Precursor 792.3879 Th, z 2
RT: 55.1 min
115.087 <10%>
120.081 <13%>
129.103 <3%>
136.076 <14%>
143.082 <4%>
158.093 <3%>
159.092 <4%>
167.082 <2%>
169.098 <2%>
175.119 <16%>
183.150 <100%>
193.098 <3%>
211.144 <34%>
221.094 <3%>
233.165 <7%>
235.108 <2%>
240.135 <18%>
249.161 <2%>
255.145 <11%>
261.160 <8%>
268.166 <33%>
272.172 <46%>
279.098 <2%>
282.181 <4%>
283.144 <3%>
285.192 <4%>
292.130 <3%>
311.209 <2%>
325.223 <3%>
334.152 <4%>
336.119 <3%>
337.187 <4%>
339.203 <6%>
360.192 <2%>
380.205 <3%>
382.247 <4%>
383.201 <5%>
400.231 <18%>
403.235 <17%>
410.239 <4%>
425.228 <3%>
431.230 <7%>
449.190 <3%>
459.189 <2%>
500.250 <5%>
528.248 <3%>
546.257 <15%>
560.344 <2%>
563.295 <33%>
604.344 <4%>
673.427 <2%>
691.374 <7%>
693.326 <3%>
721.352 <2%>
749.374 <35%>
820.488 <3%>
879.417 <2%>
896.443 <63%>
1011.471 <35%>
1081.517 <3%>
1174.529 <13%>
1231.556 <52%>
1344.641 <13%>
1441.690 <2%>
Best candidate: AAPLGYDFWYQPR, probability 99%
Precursor mass error: +2.8 ppm
Share of listed intensity explained: 86%
Bonds covered: 11 of 12
Measured neutral mass: 1582.761 Da
Peak identities:
115.087: a2
120.081: imm. F
136.076: imm. Y
143.082: b2
158.093: y1-NH3
159.092: imm. W
169.098: AP internal
175.119: y1
183.150: PL-CO internal
193.098: GY-CO internal
211.144: PL internal
221.094: GY internal
240.135: b3
255.145: y2-NH3
268.166: PLG internal
272.172: y2
279.098: YD internal
282.181: APL internal
292.130: YQ internal
336.119: GYD internal
339.203: APLG internal
382.247: a5
383.201: y3-NH3
400.231: y3
410.239: b5
431.230: PLGY internal
546.257: PLGYD internal
563.295: y4
693.326: PLGYDF internal
721.352: y11(2+)
749.374: y5
879.417: y6-NH3
896.443: y6
1011.471: y7
1174.529: y8
1231.556: y9
1344.641: y10
1441.690: y11

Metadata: In terms of species, the sample is from Homo sapiens. Ions fragmented via HCD.